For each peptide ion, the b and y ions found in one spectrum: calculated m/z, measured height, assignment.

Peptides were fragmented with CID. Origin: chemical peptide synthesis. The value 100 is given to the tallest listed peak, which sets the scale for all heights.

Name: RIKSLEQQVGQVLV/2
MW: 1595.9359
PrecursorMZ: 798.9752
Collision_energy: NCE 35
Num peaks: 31
231.170 1 y2
270.192 5 b2
330.239 2 y3
398.287 12 b3
428.256 1 b7^2+
458.297 3 y4
485.319 2 b4
492.285 1 b8^2+
515.319 2 y5
541.819 5 b9^2+
570.330 6 b10^2+
598.404 14 b5
614.387 4 y6
634.359 35 b11^2+
664.383 4 y12^2+
683.894 88 b12^2+
727.446 24 b6
740.436 100 b13^2+
742.446 3 y7
855.505 15 b7
870.504 5 y8
983.563 23 b8
999.547 2 y9
1082.632 47 b9
1112.631 1 y10
1139.653 8 b10
1199.663 2 y11
1267.712 7 b11
1327.758 2 y12
1366.780 3 b12
1440.842 1 y13

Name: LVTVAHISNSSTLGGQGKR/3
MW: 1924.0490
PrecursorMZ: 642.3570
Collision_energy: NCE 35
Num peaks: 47
213.160 4 b2
273.161 2 y5^2+
301.672 1 y6^2+
303.214 1 y2
311.190 1 b6^2+
314.207 5 b3
358.214 5 y7^2+
360.235 3 y3
408.738 3 y8^2+
413.276 2 b4
452.254 2 y9^2+
468.269 2 b9^2+
484.313 2 b5
488.294 1 y4
495.770 2 y10^2+
511.785 2 b10^2+
545.315 9 y5
555.301 4 b11^2+
596.307 22 y12^2+
602.337 33 y6
621.372 11 b6
652.849 12 y13^2+
662.367 2 b13^2+
715.421 8 y7
719.388 1 b15^2+
721.379 40 y14^2+
734.456 5 b7
756.898 45 y15^2+
783.418 1 b16^2+
806.432 22 y16^2+
811.928 2 b17^2+
816.469 5 y8
821.488 2 b8
856.956 100 y17^2+
875.976 2 b18^2+
903.501 2 y9
935.531 1 b9
990.533 1 y10
1022.563 1 b10
1104.576 1 y11
1109.595 3 b11
1191.608 2 y12
1210.643 1 b12
1304.692 1 y13
1323.727 1 b13
1380.748 1 b14
1565.828 1 b16

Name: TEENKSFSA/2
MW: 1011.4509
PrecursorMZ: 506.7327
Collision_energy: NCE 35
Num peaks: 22
177.087 15 y2
231.098 45 b2
270.145 1 y5^2+
301.643 1 b5^2+
324.155 5 y3
327.166 1 y6^2+
345.159 1 b6^2+
360.140 10 b3
391.688 2 y7^2+
411.187 6 y4
418.693 6 b7^2+
456.209 4 y8^2+
462.209 49 b8^2+
474.183 11 b4
539.282 6 y5
602.278 7 b5
653.325 19 y6
689.310 8 b6
782.368 100 y7
836.378 32 b7
911.411 1 y8
923.411 5 b8

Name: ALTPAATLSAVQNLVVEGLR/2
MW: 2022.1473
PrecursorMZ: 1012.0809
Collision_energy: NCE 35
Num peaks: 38
286.176 1 b3
288.203 1 y2
345.224 34 y3
383.229 2 b4
454.266 8 b5
474.267 61 y4
525.303 12 b6
573.336 100 y5
599.351 3 y11^2+
626.351 12 b7
672.404 59 y6
699.409 2 y13^2+
739.435 23 b8
785.452 27 y15^2+
785.488 27 y7
826.467 16 b9
897.504 22 b10
899.531 73 y8
920.020 8 y18^2+
976.562 10 y19^2+
996.572 17 b11
1027.589 93 y9
1124.631 17 b12
1126.658 92 y10
1197.695 93 y11
1238.674 8 b13
1284.727 97 y12
1351.758 15 b14
1397.811 23 y13
1450.826 31 b15
1498.859 20 y14
1549.895 13 b16
1569.896 6 y15
1640.933 2 y16
1678.937 5 b17
1735.959 1 b18
1737.986 5 y17
1849.043 1 b19

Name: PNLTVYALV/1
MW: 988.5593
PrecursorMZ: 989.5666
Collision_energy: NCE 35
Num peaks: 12
302.207 1 y3
325.187 8 b3
426.235 4 b4
465.271 1 y4
525.303 15 b5
564.339 2 y5
665.387 1 y6
688.366 20 b6
759.404 44 b7
778.471 1 y7
872.488 100 b8
892.514 1 y8

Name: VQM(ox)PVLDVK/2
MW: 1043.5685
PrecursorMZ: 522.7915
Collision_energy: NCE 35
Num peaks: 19
147.113 1 y1
228.134 45 b2
246.181 20 y2
287.184 1 y5^2+
335.710 1 y6^2+
361.208 8 y3
375.170 19 b3
409.228 7 y7^2+
472.222 1 b4
473.257 21 y8^2+
474.292 7 y4
571.291 3 b5
573.361 1 y5
670.413 80 y6
684.375 7 b6
799.402 24 b7
817.449 100 y7
898.470 4 b8
945.507 1 y8

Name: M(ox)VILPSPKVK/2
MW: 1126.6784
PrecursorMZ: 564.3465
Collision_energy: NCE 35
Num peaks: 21
246.181 1 y2
247.111 15 b2
328.211 1 y6^2+
360.195 62 b3
374.276 3 y3
384.753 1 y7^2+
441.295 3 y8^2+
441.760 3 b8^2+
471.329 5 y4
473.279 20 b4
491.294 2 b9^2+
558.361 2 y5
570.332 1 b5
655.414 100 y6
657.364 2 b6
754.417 1 b7
768.498 51 y7
881.582 43 y8
882.512 18 b8
980.650 2 y9
981.580 6 b9

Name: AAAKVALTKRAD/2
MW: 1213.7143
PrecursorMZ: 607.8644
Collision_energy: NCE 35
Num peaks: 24
205.082 1 y2
214.119 1 b3
313.205 1 b7^2+
342.214 9 b4
352.208 2 y6^2+
361.183 10 y3
387.727 3 y7^2+
441.282 44 b5
489.278 15 y4
501.309 20 y9^2+
505.827 23 b10^2+
512.319 19 b6
536.827 23 y10^2+
541.346 24 b11^2+
572.346 12 y11^2+
590.326 53 y5
625.403 11 b7
703.410 28 y6
726.451 6 b8
774.447 100 y7
854.546 3 b9
873.515 60 y8
1001.610 3 y9
1072.647 1 y10

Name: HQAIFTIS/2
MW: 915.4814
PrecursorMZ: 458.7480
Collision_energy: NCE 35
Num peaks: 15
219.134 2 y2
266.125 1 b2
299.161 1 b5^2+
320.182 2 y3
337.162 1 b3
349.685 3 b6^2+
406.227 100 b7^2+
450.246 24 b4
467.250 2 y4
580.334 1 y5
597.314 3 b5
651.371 1 y6
698.362 13 b6
779.430 1 y7
811.446 6 b7

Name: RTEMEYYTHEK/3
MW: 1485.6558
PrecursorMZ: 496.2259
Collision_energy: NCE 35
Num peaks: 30
147.113 1 y1
194.103 1 b3^2+
207.111 1 y3^2+
257.635 13 y4^2+
258.156 13 b2
276.155 10 y2
324.145 2 b5^2+
339.166 21 y5^2+
387.199 25 b3
405.676 4 b6^2+
413.214 14 y3
420.698 64 y6^2+
485.219 10 y7^2+
487.208 53 b7^2+
514.262 51 y4
518.239 41 b4
537.732 3 b8^2+
550.740 8 y8^2+
606.261 16 b9^2+
615.261 2 y9^2+
647.282 100 b5
665.785 2 y10^2+
670.782 29 b10^2+
677.325 72 y5
810.345 37 b6
840.389 34 y6
969.431 3 y7
973.408 5 b7
1074.456 3 b8
1100.472 1 y8